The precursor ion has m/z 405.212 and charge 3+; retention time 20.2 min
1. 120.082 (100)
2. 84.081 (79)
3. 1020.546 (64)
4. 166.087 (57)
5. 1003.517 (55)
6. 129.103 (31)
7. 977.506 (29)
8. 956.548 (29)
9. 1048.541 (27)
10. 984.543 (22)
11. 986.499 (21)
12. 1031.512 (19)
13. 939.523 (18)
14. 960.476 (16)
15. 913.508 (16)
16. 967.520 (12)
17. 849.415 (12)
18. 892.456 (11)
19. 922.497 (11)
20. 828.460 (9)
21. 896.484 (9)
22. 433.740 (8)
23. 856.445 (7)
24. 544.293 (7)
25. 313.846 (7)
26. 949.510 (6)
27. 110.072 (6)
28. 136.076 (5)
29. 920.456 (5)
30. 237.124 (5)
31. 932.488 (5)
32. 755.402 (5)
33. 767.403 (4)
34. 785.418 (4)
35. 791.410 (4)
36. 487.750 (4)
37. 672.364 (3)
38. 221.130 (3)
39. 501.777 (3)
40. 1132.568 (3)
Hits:
1) KTM(ox)KMRGQAF: 0.35
2) KTMKM(ox)RGQAF: 0.25
3) other: 0.40
The peaks do not settle the modification site.
Neutral mass: 1212.614 Da
Fragment annotation for the first candidate:
  84.081 K-NH3 immonium
  120.082 F immonium
  166.087 y1
  237.124 y2
  913.508 b8-CH4SO
  949.510 a8
  960.476 b8-NH3
  977.506 b8
  984.543 b9-CH4SO
  1020.546 a9
  1031.512 b9-NH3
  1048.541 b9

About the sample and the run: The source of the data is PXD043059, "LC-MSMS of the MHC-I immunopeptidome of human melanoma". organism=Homo sapiens. The sample: extract: MHC class I immunoprecipitated peptides. The peptides went into the measurement without being digested by a protease. MS/MS acquired on orbitrap.